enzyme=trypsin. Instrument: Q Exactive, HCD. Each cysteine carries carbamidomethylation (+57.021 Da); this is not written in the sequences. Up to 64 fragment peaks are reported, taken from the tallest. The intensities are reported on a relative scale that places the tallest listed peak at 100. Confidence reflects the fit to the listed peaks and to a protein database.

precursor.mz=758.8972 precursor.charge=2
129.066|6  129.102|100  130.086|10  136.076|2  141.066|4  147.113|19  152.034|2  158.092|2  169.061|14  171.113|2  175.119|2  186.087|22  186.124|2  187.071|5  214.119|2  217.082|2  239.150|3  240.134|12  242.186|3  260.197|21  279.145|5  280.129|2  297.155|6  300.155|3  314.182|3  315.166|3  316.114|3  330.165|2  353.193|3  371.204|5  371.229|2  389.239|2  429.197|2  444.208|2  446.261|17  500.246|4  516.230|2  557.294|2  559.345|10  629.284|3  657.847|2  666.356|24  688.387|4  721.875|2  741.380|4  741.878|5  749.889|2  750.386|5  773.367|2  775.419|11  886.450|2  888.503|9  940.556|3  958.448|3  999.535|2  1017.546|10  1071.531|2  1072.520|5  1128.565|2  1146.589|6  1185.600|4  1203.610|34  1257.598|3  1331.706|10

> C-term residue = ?
K (lysine).

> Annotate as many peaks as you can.
129.102 is y1-H2O+ | 130.086 is y1-NH3+ | 147.113 is y1+ | 158.092 is a2+ | 169.061 is b2-NH3+ | 171.113 is int. IG | 186.087 is b2+ | 186.124 is int. KG | 187.071 is int. GE | 217.082 is int. SE | 242.186 is y2-H2O+ | 260.197 is y2+ | 297.155 is b3-NH3+ | 300.155 is int. EIG | 314.182 is b3+ | 315.166 is int. KGE | 316.114 is int. GEE | 330.165 is int. ELS | 353.193 is b4-H2O+ | 371.204 is b4+ | 371.229 is y3-H2O+ | 389.239 is y3+ | 429.197 is int. GEEL | 444.208 is int. KGEE | 446.261 is y4+ | 500.246 is b5+ | 559.345 is y5+ | 629.284 is b6+ | 657.847 is y12-NH3++ | 666.356 is y12++ | 688.387 is y6+ | 721.875 is y13-NH3++ | 749.889 is precursor-H2O++ | 750.386 is precursor-NH3++ | 775.419 is y7+ | 888.503 is y8+ | 958.448 is b9+ | 999.535 is y9-H2O+ | 1017.546 is y9+ | 1071.531 is b10+ | 1146.589 is y10+ | 1185.600 is y11-H2O+ | 1203.610 is y11+ | 1257.598 is b12+ | 1331.706 is y12+

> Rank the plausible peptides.
GQKGEELSEIGELK
Confidence in the match: secure
Other possibilities: none found

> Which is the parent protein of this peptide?
Dihydroorotase (pyrC, A3DE07, Acetivibrio thermocellus), residues 127 to 140.

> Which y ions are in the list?
y1, y2, y3, y4, y5, y6, y7, y8, y9, y10, y11 and y12.

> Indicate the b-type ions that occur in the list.
b2, b3, b4, b5, b6, b9, b10 and b12.

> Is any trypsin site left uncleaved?
The chain stayed uncut after K3, which makes 1.